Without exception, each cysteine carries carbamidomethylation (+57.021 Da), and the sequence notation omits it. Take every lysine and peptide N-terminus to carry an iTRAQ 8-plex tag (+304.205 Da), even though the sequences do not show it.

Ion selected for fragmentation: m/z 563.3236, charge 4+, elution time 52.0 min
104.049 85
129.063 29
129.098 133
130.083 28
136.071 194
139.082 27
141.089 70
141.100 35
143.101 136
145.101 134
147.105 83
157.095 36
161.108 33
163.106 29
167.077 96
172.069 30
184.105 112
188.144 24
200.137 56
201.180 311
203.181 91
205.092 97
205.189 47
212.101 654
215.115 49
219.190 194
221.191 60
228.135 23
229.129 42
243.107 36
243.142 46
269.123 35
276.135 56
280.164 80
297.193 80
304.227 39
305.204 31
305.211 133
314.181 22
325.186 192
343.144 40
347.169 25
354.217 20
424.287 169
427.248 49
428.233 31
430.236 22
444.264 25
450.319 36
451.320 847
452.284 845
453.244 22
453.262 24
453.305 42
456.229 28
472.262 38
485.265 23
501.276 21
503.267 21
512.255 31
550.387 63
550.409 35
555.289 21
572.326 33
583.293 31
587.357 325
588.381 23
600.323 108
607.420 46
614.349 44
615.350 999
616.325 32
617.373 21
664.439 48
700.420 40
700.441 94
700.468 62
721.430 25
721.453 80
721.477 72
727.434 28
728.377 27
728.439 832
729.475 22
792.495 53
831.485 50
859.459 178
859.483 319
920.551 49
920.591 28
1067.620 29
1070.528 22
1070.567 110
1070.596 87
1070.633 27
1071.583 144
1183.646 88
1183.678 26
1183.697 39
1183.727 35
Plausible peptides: {"FYIMPNIFGAAGGGVK": "near certain, 99%"}
Modifications: only the fixed ones
Calculated mass: 2249.2492 Da
Bonds covered: 13 of 15
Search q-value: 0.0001
From protein: Uncharacterized protein (Ahy_A05g023774, A0A445D4G8)
Protein positions: 39-54
Taxon: Arachis hypogaea
Explained peaks: 228.135 int(NI), 276.135 int(FGA), 325.186 int(PNI), 343.144 int(MPN), 424.287 a1, 451.320 y1, 452.284 b1, 456.229 int(IMPN), 550.387 y2, 587.357 a2, 607.420 y3, 615.350 b2, 664.439 y4, 700.441 a3, 721.453 y5, 728.439 b3, 792.495 y6, 859.459 b4, 920.551 y8, 1067.620 y9, 1070.567 b6, 1183.646 b7

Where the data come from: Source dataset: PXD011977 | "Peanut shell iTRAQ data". The origin of the sample is Arachis hypogaea. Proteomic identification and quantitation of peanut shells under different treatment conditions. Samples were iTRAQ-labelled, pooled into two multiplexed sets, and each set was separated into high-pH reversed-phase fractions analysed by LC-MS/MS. The sample: run type: fraction series; material: shell; extract: high-pH reversed-phase peptide fraction; itraq channels: mixed treatment conditions. Digestion was done with trypsin. Spectra were acquired on TripleTOF 5600.